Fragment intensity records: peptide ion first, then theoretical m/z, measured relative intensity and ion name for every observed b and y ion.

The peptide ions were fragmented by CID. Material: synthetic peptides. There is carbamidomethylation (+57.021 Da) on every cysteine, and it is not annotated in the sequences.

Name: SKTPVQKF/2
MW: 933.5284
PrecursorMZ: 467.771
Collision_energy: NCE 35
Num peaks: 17
166.09 8 y1
216.13 71 b2
257.16 2 b5^2
294.18 13 y2
317.18 41 b3
321.18 1 b6^2
360.21 1 y6^2
385.23 9 b7^2
414.23 2 b4
422.24 8 y3
424.26 5 y7^2
513.30 3 b5
521.31 2 y4
618.36 97 y5
641.36 14 b6
719.41 100 y6
769.46 14 b7

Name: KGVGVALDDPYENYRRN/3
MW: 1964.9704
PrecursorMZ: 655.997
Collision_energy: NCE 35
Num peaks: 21
285.19 2 b3
342.21 1 b4
361.69 3 y5^2
428.23 1 b9^2
441.28 3 b5
512.32 3 b6
556.27 100 y8^2
613.78 20 y9^2
625.40 3 b7
671.29 3 y10^2
722.37 2 y5
727.84 6 y11^2
740.43 8 b8
763.36 17 y12^2
812.89 5 y13^2
839.42 2 b15^2
841.40 17 y14^2
855.46 44 b9
890.93 8 y15^2
919.45 33 y16^2
1111.53 3 y8

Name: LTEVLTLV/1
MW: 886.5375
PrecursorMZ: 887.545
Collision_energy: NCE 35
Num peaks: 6
443.25 8 b4
445.30 6 y4
544.37 27 y5
556.33 15 b5
657.38 75 b6
770.47 100 b7

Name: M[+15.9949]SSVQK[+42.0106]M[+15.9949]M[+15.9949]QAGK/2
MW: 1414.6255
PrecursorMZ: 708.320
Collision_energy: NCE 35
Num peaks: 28
204.13 10 y2
235.07 21 b2
275.17 21 y3
322.11 5 b3
403.23 41 y4
421.18 9 b4
434.21 3 y7^2
498.24 23 y8^2
547.77 15 y9^2
549.23 14 b5
550.27 41 y5
571.24 1 b9^2
591.29 30 y10^2
606.76 3 b10^2
634.80 8 y11^2
635.27 14 b11^2
697.30 54 y6
719.34 9 b6
866.37 13 b7
867.41 95 y7
995.46 100 y8
1013.41 8 b8
1094.53 32 y9
1141.47 17 b9
1181.57 21 y10
1212.51 31 b10
1268.60 3 y11
1269.53 12 b11